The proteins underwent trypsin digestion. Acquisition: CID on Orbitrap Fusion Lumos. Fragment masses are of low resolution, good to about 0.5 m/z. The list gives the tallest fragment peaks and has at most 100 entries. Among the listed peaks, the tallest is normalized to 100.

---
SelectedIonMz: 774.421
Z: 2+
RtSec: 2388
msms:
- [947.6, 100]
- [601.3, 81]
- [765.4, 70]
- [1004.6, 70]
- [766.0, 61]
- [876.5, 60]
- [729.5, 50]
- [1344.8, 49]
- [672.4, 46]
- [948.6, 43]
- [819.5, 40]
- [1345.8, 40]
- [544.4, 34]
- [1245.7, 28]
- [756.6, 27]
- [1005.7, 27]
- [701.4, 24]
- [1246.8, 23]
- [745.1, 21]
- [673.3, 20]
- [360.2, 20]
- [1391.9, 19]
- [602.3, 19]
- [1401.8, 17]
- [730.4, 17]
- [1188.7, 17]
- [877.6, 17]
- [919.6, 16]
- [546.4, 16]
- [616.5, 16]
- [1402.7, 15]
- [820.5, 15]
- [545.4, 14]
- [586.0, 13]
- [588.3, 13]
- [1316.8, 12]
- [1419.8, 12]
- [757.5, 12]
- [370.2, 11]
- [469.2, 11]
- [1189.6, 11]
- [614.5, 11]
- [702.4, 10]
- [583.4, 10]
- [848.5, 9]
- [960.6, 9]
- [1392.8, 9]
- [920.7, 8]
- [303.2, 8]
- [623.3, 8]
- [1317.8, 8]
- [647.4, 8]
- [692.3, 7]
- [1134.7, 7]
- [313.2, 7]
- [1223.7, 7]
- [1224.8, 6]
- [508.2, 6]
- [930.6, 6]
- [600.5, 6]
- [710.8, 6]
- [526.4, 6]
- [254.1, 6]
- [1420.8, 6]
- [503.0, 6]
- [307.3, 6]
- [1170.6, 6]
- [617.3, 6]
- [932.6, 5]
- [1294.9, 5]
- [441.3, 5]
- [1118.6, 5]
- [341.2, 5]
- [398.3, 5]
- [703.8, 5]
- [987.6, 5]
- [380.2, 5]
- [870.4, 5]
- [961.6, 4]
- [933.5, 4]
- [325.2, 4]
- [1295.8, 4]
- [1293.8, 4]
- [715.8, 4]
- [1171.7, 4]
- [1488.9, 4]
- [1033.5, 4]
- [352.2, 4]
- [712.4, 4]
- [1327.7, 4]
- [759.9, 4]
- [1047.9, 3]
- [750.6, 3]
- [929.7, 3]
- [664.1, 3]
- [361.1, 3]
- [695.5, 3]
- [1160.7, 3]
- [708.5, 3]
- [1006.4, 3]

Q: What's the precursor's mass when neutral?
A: By the relation M = (m/z − 1.00728) × 2, M is 1546.827 Da.

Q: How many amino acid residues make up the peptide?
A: A total of 16 residues.

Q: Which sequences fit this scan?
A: RPAGSFIFAGPSGVGK
Confidence in the match: 0.99

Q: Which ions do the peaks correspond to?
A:
303.2 y3
360.2 y4
544.4 y6
601.3 y7
672.4 y8
819.5 y9
932.6 y10
1223.7 y13
1294.9 y14
1391.9 y15
254.1 b2
325.2 b3
469.2 b5
616.5 b6
729.5 b7
876.5 b8
947.6 b9
1004.6 b10
1188.7 b12
1245.7 b13
1344.8 b14
1401.8 b15
526.4 y6-H2O
583.4 y7-H2O
307.3 b3-H2O
712.4 b7-NH3
929.7 b9-H2O
930.6 b9-NH3
987.6 b10-NH3
1170.6 b12-H2O
1327.7 b14-NH3
441.3 a5
588.3 a6
848.5 a8
919.6 a9
1160.7 a12
1316.8 a14
701.4 a7 or b15^2
765.4 parent-H2O^2
361.1 y4+i
545.4 y6+i
602.3 y7+i
617.3 b6+i
673.3 y8+i
730.4 b7+i
820.5 y9+i
877.6 b8+i
948.6 b9+i
1005.7 b10+i
1189.6 b12+i
1224.8 y13+i
1246.8 b13+i
1295.8 y14+i
1345.8 b14+i
1392.8 y15+i
1402.7 b15+i

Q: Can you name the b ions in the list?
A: b2, b3, b5, b6, b7, b8, b9, b10, b12, b13, b14 and b15.

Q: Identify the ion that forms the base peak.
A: That peak, m/z 947.6, is b9: the first 9 residues (RPAGSFIFA), charge 1+.

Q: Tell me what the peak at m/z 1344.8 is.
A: The ion observed at m/z 1344.8 is b14. It represents the first 14 residues (RPAGSFIFAGPSGV), charge 1+.